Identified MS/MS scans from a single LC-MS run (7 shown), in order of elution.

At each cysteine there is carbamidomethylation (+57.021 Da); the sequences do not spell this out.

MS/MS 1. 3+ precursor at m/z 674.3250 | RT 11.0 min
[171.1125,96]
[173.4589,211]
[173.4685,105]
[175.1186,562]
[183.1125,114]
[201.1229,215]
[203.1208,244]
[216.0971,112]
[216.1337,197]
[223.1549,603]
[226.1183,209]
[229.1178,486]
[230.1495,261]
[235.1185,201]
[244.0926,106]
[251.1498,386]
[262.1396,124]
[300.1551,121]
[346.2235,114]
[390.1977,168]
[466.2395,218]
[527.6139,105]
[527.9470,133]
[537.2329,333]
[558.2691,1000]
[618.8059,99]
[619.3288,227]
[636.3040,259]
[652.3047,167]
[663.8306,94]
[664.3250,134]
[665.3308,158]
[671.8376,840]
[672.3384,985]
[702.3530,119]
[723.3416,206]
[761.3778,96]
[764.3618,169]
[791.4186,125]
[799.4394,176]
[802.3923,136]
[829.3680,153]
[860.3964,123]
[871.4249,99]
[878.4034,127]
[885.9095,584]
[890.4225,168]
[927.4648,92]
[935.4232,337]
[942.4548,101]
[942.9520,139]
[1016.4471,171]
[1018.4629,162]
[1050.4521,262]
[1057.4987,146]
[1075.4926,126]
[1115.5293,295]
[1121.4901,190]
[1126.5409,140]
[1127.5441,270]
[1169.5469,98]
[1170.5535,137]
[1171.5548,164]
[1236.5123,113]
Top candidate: HILTSHEQGASHAADGYAR
Estimated probability: 0.99
Identified fragments:
[171.1125,96] (unknown)
[173.4589,211] (unknown)
[173.4685,105] (unknown)
[175.1186,562] (y1)
[183.1125,114] (unknown)
[201.1229,215] (unknown)
[203.1208,244] (unknown)
[216.0971,112] (internal GAS)
[216.1337,197] (unknown)
[223.1549,603] (a2)
[226.1183,209] (unknown)
[229.1178,486] (unknown)
[230.1495,261] (unknown)
[235.1185,201] (unknown)
[244.0926,106] (internal ADG)
[251.1498,386] (b2)
[262.1396,124] (unknown)
[300.1551,121] (unknown)
[346.2235,114] (b3-H2O)
[390.1977,168] (unknown)
[466.2395,218] (y4)
[527.6139,105] (unknown)
[527.9470,133] (unknown)
[537.2329,333] (unknown)
[558.2691,1000] (unknown)
[618.8059,99] (unknown)
[619.3288,227] (unknown)
[636.3040,259] (unknown)
[652.3047,167] (y6)
[663.8306,94] (unknown)
[664.3250,134] (unknown)
[665.3308,158] (unknown)
[671.8376,840] (unknown)
[672.3384,985] (unknown)
[702.3530,119] (unknown)
[723.3416,206] (y7)
[761.3778,96] (unknown)
[764.3618,169] (unknown)
[791.4186,125] (unknown)
[799.4394,176] (unknown)
[802.3923,136] (unknown)
[829.3680,153] (y16 2+)
[860.3964,123] (y8)
[871.4249,99] (unknown)
[878.4034,127] (unknown)
[885.9095,584] (y17 2+)
[890.4225,168] (unknown)
[927.4648,92] (unknown)
[935.4232,337] (unknown)
[942.4548,101] (y18 2+)
[942.9520,139] (y18 2+ iso1)
[1016.4471,171] (unknown)
[1018.4629,162] (y10)
[1050.4521,262] (unknown)
[1057.4987,146] (b10-NH3)
[1075.4926,126] (y11)
[1115.5293,295] (unknown)
[1121.4901,190] (unknown)
[1126.5409,140] (unknown)
[1127.5441,270] (unknown)
[1169.5469,98] (unknown)
[1170.5535,137] (unknown)
[1171.5548,164] (unknown)
[1236.5123,113] (unknown)

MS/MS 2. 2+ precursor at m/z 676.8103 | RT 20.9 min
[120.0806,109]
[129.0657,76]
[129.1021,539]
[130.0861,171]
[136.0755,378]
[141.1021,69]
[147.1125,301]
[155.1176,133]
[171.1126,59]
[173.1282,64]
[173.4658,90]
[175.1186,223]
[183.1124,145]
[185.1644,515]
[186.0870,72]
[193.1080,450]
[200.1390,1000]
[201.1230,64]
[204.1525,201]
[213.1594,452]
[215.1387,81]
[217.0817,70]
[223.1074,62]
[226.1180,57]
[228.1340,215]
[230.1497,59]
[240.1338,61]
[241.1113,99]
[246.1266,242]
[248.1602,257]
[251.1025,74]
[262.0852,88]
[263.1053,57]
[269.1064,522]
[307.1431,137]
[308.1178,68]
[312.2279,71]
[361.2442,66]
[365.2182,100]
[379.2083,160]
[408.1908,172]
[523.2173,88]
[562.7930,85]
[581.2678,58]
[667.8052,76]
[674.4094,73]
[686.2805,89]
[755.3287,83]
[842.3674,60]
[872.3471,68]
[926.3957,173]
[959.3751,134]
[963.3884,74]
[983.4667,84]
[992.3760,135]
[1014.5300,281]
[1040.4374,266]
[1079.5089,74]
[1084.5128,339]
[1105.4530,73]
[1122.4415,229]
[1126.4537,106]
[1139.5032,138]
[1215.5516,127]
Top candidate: HMTGSDFSEITK
Estimated probability: 0.99
Identified fragments:
[120.0806,109] (immonium F)
[129.0657,76] (unknown)
[129.1021,539] (y1-H2O)
[130.0861,171] (y1-NH3)
[136.0755,378] (unknown)
[141.1021,69] (unknown)
[147.1125,301] (y1)
[155.1176,133] (unknown)
[171.1126,59] (unknown)
[173.1282,64] (unknown)
[173.4658,90] (unknown)
[175.1186,223] (unknown)
[183.1124,145] (unknown)
[185.1644,515] (unknown)
[186.0870,72] (unknown)
[193.1080,450] (unknown)
[200.1390,1000] (unknown)
[201.1230,64] (unknown)
[204.1525,201] (unknown)
[213.1594,452] (unknown)
[215.1387,81] (unknown)
[217.0817,70] (unknown)
[223.1074,62] (unknown)
[226.1180,57] (unknown)
[228.1340,215] (unknown)
[230.1497,59] (y2-H2O)
[240.1338,61] (unknown)
[241.1113,99] (a2)
[246.1266,242] (unknown)
[248.1602,257] (y2)
[251.1025,74] (unknown)
[262.0852,88] (unknown)
[263.1053,57] (unknown)
[269.1064,522] (b2)
[307.1431,137] (unknown)
[308.1178,68] (unknown)
[312.2279,71] (unknown)
[361.2442,66] (y3)
[365.2182,100] (unknown)
[379.2083,160] (unknown)
[408.1908,172] (unknown)
[523.2173,88] (unknown)
[562.7930,85] (unknown)
[581.2678,58] (unknown)
[667.8052,76] (precursor-H2O 2+)
[674.4094,73] (unknown)
[686.2805,89] (unknown)
[755.3287,83] (unknown)
[842.3674,60] (unknown)
[872.3471,68] (unknown)
[926.3957,173] (unknown)
[959.3751,134] (unknown)
[963.3884,74] (unknown)
[983.4667,84] (y9)
[992.3760,135] (b9)
[1014.5300,281] (unknown)
[1040.4374,266] (unknown)
[1079.5089,74] (unknown)
[1084.5128,339] (y10)
[1105.4530,73] (b10)
[1122.4415,229] (unknown)
[1126.4537,106] (unknown)
[1139.5032,138] (unknown)
[1215.5516,127] (y11)

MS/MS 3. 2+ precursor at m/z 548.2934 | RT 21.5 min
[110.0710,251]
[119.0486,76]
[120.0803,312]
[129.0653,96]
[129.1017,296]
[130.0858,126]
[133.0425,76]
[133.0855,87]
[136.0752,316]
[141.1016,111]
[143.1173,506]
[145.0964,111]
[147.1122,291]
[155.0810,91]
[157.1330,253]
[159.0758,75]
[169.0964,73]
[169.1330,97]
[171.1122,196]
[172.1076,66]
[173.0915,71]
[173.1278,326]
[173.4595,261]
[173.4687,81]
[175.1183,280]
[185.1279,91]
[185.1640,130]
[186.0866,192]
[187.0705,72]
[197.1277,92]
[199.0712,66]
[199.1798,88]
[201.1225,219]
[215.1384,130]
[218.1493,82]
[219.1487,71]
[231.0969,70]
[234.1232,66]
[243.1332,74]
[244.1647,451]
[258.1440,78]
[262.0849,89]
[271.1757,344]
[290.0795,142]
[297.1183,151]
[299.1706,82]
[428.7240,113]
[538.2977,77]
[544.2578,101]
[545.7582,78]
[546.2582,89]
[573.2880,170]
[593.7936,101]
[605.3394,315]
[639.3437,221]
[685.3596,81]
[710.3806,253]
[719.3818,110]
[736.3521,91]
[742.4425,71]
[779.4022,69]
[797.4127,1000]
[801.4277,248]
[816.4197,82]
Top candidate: GAGISATYTVR
Estimated probability: 0.99
Identified fragments:
[110.0710,251] (unknown)
[119.0486,76] (unknown)
[120.0803,312] (unknown)
[129.0653,96] (b2)
[129.1017,296] (unknown)
[130.0858,126] (unknown)
[133.0425,76] (unknown)
[133.0855,87] (unknown)
[136.0752,316] (immonium Y)
[141.1016,111] (unknown)
[143.1173,506] (unknown)
[145.0964,111] (unknown)
[147.1122,291] (unknown)
[155.0810,91] (unknown)
[157.1330,253] (unknown)
[159.0758,75] (unknown)
[169.0964,73] (unknown)
[169.1330,97] (unknown)
[171.1122,196] (unknown)
[172.1076,66] (unknown)
[173.0915,71] (unknown)
[173.1278,326] (unknown)
[173.4595,261] (unknown)
[173.4687,81] (unknown)
[175.1183,280] (y1)
[185.1279,91] (unknown)
[185.1640,130] (unknown)
[186.0866,192] (b3)
[187.0705,72] (unknown)
[197.1277,92] (unknown)
[199.0712,66] (unknown)
[199.1798,88] (unknown)
[201.1225,219] (unknown)
[215.1384,130] (unknown)
[218.1493,82] (unknown)
[219.1487,71] (unknown)
[231.0969,70] (unknown)
[234.1232,66] (unknown)
[243.1332,74] (unknown)
[244.1647,451] (unknown)
[258.1440,78] (internal GIS)
[262.0849,89] (unknown)
[271.1757,344] (a4)
[290.0795,142] (unknown)
[297.1183,151] (unknown)
[299.1706,82] (b4)
[428.7240,113] (unknown)
[538.2977,77] (y4)
[544.2578,101] (unknown)
[545.7582,78] (unknown)
[546.2582,89] (unknown)
[573.2880,170] (unknown)
[593.7936,101] (unknown)
[605.3394,315] (unknown)
[639.3437,221] (y5)
[685.3596,81] (unknown)
[710.3806,253] (y6)
[719.3818,110] (unknown)
[736.3521,91] (unknown)
[742.4425,71] (unknown)
[779.4022,69] (y7-H2O)
[797.4127,1000] (y7)
[801.4277,248] (unknown)
[816.4197,82] (unknown)

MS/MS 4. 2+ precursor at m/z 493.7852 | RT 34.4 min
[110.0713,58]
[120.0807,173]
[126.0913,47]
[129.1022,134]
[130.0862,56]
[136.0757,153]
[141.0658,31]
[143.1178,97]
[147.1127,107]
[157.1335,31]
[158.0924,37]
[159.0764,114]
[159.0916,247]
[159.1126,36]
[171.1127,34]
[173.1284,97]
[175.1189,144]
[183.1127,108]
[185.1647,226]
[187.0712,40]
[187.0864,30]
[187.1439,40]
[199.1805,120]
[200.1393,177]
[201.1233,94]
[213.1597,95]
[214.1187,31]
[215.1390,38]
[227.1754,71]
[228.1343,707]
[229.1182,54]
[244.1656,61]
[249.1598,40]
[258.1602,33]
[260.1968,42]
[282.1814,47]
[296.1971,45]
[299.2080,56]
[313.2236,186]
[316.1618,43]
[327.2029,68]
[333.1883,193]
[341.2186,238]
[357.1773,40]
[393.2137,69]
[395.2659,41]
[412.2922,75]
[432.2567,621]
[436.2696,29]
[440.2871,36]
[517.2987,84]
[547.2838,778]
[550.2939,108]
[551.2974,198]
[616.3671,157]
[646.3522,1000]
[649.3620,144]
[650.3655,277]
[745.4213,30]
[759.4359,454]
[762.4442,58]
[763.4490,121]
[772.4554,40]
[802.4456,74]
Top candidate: GGLLVDVGTR
Estimated probability: 0.99
Identified fragments:
[110.0713,58] (unknown)
[120.0807,173] (unknown)
[126.0913,47] (unknown)
[129.1022,134] (unknown)
[130.0862,56] (unknown)
[136.0757,153] (unknown)
[141.0658,31] (internal GT-H2O)
[143.1178,97] (internal GL-CO)
[147.1127,107] (unknown)
[157.1335,31] (unknown)
[158.0924,37] (y1-NH3)
[159.0764,114] (internal GT)
[159.0916,247] (unknown)
[159.1126,36] (unknown)
[171.1127,34] (internal GL)
[173.1284,97] (unknown)
[175.1189,144] (y1)
[183.1127,108] (unknown)
[185.1647,226] (internal LV-CO)
[187.0712,40] (unknown)
[187.0864,30] (unknown)
[187.1439,40] (unknown)
[199.1805,120] (internal LL-CO)
[200.1393,177] (a3)
[201.1233,94] (unknown)
[213.1597,95] (internal LV)
[214.1187,31] (unknown)
[215.1390,38] (unknown)
[227.1754,71] (internal LL)
[228.1343,707] (b3)
[229.1182,54] (unknown)
[244.1656,61] (unknown)
[249.1598,40] (unknown)
[258.1602,33] (unknown)
[260.1968,42] (unknown)
[282.1814,47] (unknown)
[296.1971,45] (unknown)
[299.2080,56] (unknown)
[313.2236,186] (a4)
[316.1618,43] (y3-NH3)
[327.2029,68] (unknown)
[333.1883,193] (y3)
[341.2186,238] (b4)
[357.1773,40] (unknown)
[393.2137,69] (unknown)
[395.2659,41] (unknown)
[412.2922,75] (a5)
[432.2567,621] (y4)
[436.2696,29] (unknown)
[440.2871,36] (b5)
[517.2987,84] (unknown)
[547.2838,778] (y5)
[550.2939,108] (unknown)
[551.2974,198] (unknown)
[616.3671,157] (unknown)
[646.3522,1000] (y6)
[649.3620,144] (unknown)
[650.3655,277] (unknown)
[745.4213,30] (unknown)
[759.4359,454] (y7)
[762.4442,58] (unknown)
[763.4490,121] (unknown)
[772.4554,40] (unknown)
[802.4456,74] (unknown)

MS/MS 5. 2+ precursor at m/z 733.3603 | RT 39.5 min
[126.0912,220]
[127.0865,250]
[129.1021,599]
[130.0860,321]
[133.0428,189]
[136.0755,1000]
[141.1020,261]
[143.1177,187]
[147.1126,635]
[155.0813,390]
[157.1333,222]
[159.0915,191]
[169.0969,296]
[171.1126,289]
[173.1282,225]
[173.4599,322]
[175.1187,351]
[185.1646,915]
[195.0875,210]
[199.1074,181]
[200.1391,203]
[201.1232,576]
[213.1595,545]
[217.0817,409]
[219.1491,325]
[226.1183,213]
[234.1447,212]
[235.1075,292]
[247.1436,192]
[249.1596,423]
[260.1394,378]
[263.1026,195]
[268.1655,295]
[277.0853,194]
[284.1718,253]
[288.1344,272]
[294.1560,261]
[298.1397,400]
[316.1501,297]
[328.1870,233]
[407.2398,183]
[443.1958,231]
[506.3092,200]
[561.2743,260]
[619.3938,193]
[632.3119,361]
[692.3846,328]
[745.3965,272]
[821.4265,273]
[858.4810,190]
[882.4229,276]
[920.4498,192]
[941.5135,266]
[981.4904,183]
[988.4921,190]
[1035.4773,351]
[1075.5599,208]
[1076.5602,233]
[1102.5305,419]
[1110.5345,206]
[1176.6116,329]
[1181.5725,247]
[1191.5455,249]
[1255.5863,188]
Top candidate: EM(ox)IAM(ox)LLAGGQGSR
Estimated probability: 0.90
Identified fragments:
[126.0912,220] (unknown)
[127.0865,250] (unknown)
[129.1021,599] (unknown)
[130.0860,321] (unknown)
[133.0428,189] (unknown)
[136.0755,1000] (unknown)
[141.1020,261] (unknown)
[143.1177,187] (unknown)
[147.1126,635] (unknown)
[155.0813,390] (unknown)
[157.1333,222] (unknown)
[159.0915,191] (unknown)
[169.0969,296] (unknown)
[171.1126,289] (unknown)
[173.1282,225] (unknown)
[173.4599,322] (unknown)
[175.1187,351] (y1)
[185.1646,915] (unknown)
[195.0875,210] (unknown)
[199.1074,181] (unknown)
[200.1391,203] (unknown)
[201.1232,576] (unknown)
[213.1595,545] (unknown)
[217.0817,409] (unknown)
[219.1491,325] (unknown)
[226.1183,213] (unknown)
[234.1447,212] (unknown)
[235.1075,292] (unknown)
[247.1436,192] (unknown)
[249.1596,423] (unknown)
[260.1394,378] (unknown)
[263.1026,195] (unknown)
[268.1655,295] (unknown)
[277.0853,194] (b2)
[284.1718,253] (unknown)
[288.1344,272] (unknown)
[294.1560,261] (unknown)
[298.1397,400] (unknown)
[316.1501,297] (unknown)
[328.1870,233] (unknown)
[407.2398,183] (unknown)
[443.1958,231] (b4-H2O)
[506.3092,200] (unknown)
[561.2743,260] (y6)
[619.3938,193] (unknown)
[632.3119,361] (y7)
[692.3846,328] (unknown)
[745.3965,272] (y8)
[821.4265,273] (unknown)
[858.4810,190] (y9)
[882.4229,276] (unknown)
[920.4498,192] (unknown)
[941.5135,266] (y10-CH4SO)
[981.4904,183] (unknown)
[988.4921,190] (y10-NH3)
[1035.4773,351] (unknown)
[1075.5599,208] (unknown)
[1076.5602,233] (y11)
[1102.5305,419] (unknown)
[1110.5345,206] (unknown)
[1176.6116,329] (unknown)
[1181.5725,247] (unknown)
[1191.5455,249] (unknown)
[1255.5863,188] (unknown)

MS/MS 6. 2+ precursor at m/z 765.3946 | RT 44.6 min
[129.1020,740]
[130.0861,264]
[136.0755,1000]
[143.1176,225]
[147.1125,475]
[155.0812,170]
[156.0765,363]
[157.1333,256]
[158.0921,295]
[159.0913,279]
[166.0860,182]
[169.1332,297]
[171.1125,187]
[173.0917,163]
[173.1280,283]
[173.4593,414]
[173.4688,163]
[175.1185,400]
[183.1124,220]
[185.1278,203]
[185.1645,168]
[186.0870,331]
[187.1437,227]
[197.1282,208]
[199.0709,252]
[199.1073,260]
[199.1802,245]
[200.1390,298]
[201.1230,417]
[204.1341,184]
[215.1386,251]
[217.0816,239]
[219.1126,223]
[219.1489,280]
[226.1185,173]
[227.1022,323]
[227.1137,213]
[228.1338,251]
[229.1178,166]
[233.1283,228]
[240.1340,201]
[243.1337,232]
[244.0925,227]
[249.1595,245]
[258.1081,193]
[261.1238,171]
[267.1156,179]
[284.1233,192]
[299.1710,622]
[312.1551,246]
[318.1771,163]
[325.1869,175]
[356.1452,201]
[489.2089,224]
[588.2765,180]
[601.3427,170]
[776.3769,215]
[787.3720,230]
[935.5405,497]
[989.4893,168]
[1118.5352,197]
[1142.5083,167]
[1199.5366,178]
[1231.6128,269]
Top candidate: NALLENVTLDENGK
Estimated probability: 0.99
Identified fragments:
[129.1020,740] (y1-H2O)
[130.0861,264] (y1-NH3)
[136.0755,1000] (unknown)
[143.1176,225] (unknown)
[147.1125,475] (y1)
[155.0812,170] (unknown)
[156.0765,363] (unknown)
[157.1333,256] (unknown)
[158.0921,295] (a2)
[159.0913,279] (unknown)
[166.0860,182] (unknown)
[169.1332,297] (unknown)
[171.1125,187] (unknown)
[173.0917,163] (unknown)
[173.1280,283] (unknown)
[173.4593,414] (unknown)
[173.4688,163] (unknown)
[175.1185,400] (unknown)
[183.1124,220] (unknown)
[185.1278,203] (unknown)
[185.1645,168] (unknown)
[186.0870,331] (b2)
[187.1437,227] (unknown)
[197.1282,208] (unknown)
[199.0709,252] (unknown)
[199.1073,260] (unknown)
[199.1802,245] (unknown)
[200.1390,298] (unknown)
[201.1230,417] (unknown)
[204.1341,184] (y2)
[215.1386,251] (unknown)
[217.0816,239] (unknown)
[219.1126,223] (unknown)
[219.1489,280] (unknown)
[226.1185,173] (unknown)
[227.1022,323] (unknown)
[227.1137,213] (unknown)
[228.1338,251] (unknown)
[229.1178,166] (unknown)
[233.1283,228] (unknown)
[240.1340,201] (unknown)
[243.1337,232] (unknown)
[244.0925,227] (unknown)
[249.1595,245] (unknown)
[258.1081,193] (unknown)
[261.1238,171] (unknown)
[267.1156,179] (unknown)
[284.1233,192] (unknown)
[299.1710,622] (b3)
[312.1551,246] (unknown)
[318.1771,163] (y3)
[325.1869,175] (unknown)
[356.1452,201] (unknown)
[489.2089,224] (unknown)
[588.2765,180] (unknown)
[601.3427,170] (unknown)
[776.3769,215] (y7)
[787.3720,230] (unknown)
[935.5405,497] (unknown)
[989.4893,168] (y9)
[1118.5352,197] (y10)
[1142.5083,167] (unknown)
[1199.5366,178] (unknown)
[1231.6128,269] (y11)

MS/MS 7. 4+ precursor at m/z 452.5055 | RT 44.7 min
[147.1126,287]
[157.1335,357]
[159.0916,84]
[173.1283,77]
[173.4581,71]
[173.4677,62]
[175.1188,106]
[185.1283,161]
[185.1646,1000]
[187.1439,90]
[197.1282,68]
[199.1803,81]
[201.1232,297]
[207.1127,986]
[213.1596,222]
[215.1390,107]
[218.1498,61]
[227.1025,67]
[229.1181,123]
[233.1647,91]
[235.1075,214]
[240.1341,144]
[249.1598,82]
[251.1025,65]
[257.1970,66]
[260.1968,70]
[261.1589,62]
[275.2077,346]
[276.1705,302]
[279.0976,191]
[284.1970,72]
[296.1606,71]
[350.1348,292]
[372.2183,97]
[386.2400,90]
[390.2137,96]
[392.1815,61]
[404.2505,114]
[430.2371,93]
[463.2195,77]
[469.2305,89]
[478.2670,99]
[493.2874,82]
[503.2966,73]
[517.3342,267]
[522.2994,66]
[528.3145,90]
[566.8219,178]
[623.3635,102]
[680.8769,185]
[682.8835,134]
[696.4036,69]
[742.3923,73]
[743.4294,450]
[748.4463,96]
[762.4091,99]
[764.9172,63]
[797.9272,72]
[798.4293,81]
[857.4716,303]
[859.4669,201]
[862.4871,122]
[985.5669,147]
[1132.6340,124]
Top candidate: VIAYDIFKNPELEKK
Estimated probability: 0.99
Identified fragments:
[147.1126,287] (y1)
[157.1335,357] (internal IA-CO)
[159.0916,84] (unknown)
[173.1283,77] (unknown)
[173.4581,71] (unknown)
[173.4677,62] (unknown)
[175.1188,106] (unknown)
[185.1283,161] (internal IA)
[185.1646,1000] (a2)
[187.1439,90] (unknown)
[197.1282,68] (unknown)
[199.1803,81] (unknown)
[201.1232,297] (internal DI-CO)
[207.1127,986] (internal AY-CO)
[213.1596,222] (b2)
[215.1390,107] (unknown)
[218.1498,61] (unknown)
[227.1025,67] (internal PE)
[229.1181,123] (internal DI)
[233.1647,91] (internal IF-CO)
[235.1075,214] (internal AY)
[240.1341,144] (unknown)
[249.1598,82] (unknown)
[251.1025,65] (internal YD-CO)
[257.1970,66] (y2-H2O)
[260.1968,70] (unknown)
[261.1589,62] (internal IF)
[275.2077,346] (y2)
[276.1705,302] (internal FK)
[279.0976,191] (internal YD)
[284.1970,72] (b3)
[296.1606,71] (unknown)
[350.1348,292] (internal AYD)
[372.2183,97] (y6 2+)
[386.2400,90] (y3-H2O)
[390.2137,96] (internal FKN)
[392.1815,61] (internal YDI)
[404.2505,114] (y3)
[430.2371,93] (unknown)
[463.2195,77] (internal IAYD)
[469.2305,89] (internal PELE)
[478.2670,99] (unknown)
[493.2874,82] (y8 2+)
[503.2966,73] (internal IFKN)
[517.3342,267] (y4)
[522.2994,66] (unknown)
[528.3145,90] (unknown)
[566.8219,178] (y9 2+)
[623.3635,102] (y10 2+)
[680.8769,185] (y11 2+)
[682.8835,134] (unknown)
[696.4036,69] (unknown)
[742.3923,73] (unknown)
[743.4294,450] (y6)
[748.4463,96] (unknown)
[762.4091,99] (y12 2+)
[764.9172,63] (unknown)
[797.9272,72] (y13 2+)
[798.4293,81] (y13 2+ iso1)
[857.4716,303] (y7)
[859.4669,201] (unknown)
[862.4871,122] (unknown)
[985.5669,147] (y8)
[1132.6340,124] (y9)

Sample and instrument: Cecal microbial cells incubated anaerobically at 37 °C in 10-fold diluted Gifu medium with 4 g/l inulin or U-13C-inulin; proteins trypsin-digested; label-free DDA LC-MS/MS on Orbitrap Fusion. Peptides were generated by digestion with trypsin. Spectra were acquired by HCD fragmentation; the instrument was Orbitrap Fusion.